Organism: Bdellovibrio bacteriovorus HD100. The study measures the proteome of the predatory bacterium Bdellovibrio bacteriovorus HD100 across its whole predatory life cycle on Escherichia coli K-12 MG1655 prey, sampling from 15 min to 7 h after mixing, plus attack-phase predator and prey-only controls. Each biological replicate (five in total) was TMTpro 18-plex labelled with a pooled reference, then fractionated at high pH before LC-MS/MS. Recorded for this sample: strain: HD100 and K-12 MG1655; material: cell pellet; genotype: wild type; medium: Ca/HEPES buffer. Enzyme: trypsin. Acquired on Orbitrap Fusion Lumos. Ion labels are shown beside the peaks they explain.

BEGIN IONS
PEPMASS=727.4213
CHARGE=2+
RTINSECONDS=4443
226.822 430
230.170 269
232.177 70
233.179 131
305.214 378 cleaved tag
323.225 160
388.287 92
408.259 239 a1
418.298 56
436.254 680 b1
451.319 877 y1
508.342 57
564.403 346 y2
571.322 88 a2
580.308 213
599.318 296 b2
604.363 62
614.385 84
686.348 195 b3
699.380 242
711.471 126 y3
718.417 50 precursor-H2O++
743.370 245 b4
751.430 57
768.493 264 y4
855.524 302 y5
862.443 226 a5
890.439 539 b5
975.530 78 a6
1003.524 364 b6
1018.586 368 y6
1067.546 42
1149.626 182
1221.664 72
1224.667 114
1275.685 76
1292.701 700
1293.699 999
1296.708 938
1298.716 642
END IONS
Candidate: [+304.2071]-MYSGFLK[+304.2071]
Estimated probability: 99%
Also possible: nothing close
Elemental formula: C56[13C]14H110N10[15N]4O16S | Monoisotopic mass: 1452.8296 Da | Mass error: -1.1 ppm | Explained intensity: 50% | Backbone bonds with an ion: 6 of 6 | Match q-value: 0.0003 | Measured neutral mass: 1452.828 Da